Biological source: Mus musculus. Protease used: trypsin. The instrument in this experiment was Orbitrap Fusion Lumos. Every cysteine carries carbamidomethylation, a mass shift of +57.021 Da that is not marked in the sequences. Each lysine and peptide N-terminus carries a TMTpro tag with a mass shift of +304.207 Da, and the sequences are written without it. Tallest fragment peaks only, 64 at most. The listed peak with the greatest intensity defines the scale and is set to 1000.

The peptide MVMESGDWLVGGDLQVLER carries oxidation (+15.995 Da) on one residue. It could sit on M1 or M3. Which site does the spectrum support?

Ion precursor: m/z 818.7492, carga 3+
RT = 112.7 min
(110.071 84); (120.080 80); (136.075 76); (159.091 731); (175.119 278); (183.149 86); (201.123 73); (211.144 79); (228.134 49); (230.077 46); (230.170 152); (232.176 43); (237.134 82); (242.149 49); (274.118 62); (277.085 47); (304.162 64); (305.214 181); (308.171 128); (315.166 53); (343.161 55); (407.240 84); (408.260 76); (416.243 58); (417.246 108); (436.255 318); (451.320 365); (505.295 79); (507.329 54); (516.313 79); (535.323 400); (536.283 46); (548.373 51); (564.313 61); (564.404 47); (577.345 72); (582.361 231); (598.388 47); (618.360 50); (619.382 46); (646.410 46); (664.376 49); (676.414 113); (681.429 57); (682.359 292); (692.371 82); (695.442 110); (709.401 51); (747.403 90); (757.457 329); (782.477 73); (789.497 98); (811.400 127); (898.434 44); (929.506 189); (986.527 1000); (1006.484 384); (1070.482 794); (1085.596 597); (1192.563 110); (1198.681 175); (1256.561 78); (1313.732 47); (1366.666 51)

M3, not M1, is consistent with b1 at 436.255 and b2 at 535.323. MVM[Oxidation]ESGDWLVGGDLQVLER, modified at M3.

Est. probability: 0.99
Explained peaks: 159.091: immonium W, 175.119: y1, 228.134: internal QV, 230.077: internal GGD, 242.149: internal LQ, 277.085: internal M[Oxidation]E, 304.162: y2, 305.214: intact tag, 343.161: internal GGDL, 408.260: a1, 417.246: y3, 436.255: b1, 507.329: a2, 516.313: y4, 535.323: b2, 618.360: b3-CH4SO, 682.359: b3, 747.403: b4-CH4SO, 757.457: y6, 811.400: b4, 898.434: b5, 929.506: y8, 986.527: y9, 1006.484: b7-CH4SO, 1070.482: b7, 1085.596: y10, 1192.563: b8-CH4SO, 1198.681: y11, 1256.561: b8